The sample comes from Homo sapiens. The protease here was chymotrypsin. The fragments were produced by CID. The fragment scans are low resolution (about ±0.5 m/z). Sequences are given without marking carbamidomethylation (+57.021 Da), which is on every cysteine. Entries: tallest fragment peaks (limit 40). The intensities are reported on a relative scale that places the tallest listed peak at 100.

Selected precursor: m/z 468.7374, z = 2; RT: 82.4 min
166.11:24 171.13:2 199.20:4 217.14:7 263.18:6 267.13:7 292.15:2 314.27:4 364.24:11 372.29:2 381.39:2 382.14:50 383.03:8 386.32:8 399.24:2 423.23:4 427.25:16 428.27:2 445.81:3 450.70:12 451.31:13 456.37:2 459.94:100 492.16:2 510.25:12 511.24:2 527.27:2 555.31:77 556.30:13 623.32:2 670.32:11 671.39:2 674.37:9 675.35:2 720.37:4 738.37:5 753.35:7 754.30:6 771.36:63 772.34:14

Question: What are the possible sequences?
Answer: VVDLQDTF (confidence 99%)

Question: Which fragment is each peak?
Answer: 166.11 y1; 171.13 a2; 199.20 b2; 267.13 y2; 314.27 b3; 364.24 y3-18; 382.14 y3; 383.03 y3+i; 399.24 a4; 427.25 b4; 428.27 b4+i; 459.94 p-18^2; 492.16 y4-18; 510.25 y4; 511.24 y4+i; 555.31 b5; 556.30 b5+i; 623.32 y5; 670.32 b6; 671.39 b6+i; 720.37 y6-18; 738.37 y6; 753.35 b7-18; 771.36 b7; 772.34 b7+i

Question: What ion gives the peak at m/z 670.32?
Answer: m/z 670.32 is labelled b6, which refers to the first 6 residues (VVDLQD), charge 1+.

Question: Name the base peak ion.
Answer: Ion p-18^2 is the peak at m/z 459.94: the whole peptide after loss of water.

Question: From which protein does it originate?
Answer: Plasma serine protease inhibitor (SERPINA5, P05154), residues 138 to 145.